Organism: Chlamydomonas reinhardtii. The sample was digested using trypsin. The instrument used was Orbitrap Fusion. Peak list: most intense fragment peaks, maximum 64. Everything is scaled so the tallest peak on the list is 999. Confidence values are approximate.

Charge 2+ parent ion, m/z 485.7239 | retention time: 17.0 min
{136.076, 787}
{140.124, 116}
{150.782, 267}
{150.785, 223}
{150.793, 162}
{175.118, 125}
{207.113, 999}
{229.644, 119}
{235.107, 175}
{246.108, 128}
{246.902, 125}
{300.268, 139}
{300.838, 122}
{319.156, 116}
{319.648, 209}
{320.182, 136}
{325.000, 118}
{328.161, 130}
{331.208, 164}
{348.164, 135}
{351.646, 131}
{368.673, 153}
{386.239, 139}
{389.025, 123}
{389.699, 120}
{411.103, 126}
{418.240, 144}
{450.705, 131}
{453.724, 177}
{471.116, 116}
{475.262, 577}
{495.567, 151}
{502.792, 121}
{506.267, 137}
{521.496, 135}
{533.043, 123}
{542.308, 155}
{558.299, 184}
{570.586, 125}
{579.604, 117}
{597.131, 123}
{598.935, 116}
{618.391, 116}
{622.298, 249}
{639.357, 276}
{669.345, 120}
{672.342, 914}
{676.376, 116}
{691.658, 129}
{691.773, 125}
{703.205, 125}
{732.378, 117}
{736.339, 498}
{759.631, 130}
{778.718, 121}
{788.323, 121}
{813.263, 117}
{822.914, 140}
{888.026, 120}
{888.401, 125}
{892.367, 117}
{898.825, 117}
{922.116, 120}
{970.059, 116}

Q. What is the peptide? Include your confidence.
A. AYNM[+15.9949]GSGVR, probability 0.99

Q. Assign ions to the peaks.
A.
- a2, 207.113
- y7-CH4SO, 672.342
- immonium Y, 136.076
- y5, 475.262
- y7, 736.339
- y6, 622.298
- y6-CH4SO, 558.299
- precursor-CH4SO++, 453.724
- b2, 235.107
- y3, 331.208
- y7++, 368.673
- y4, 418.240
- y1, 175.118

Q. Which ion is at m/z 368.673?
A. m/z 368.673: y7++, the last 7 residues (NMGSGVR), charge 2+.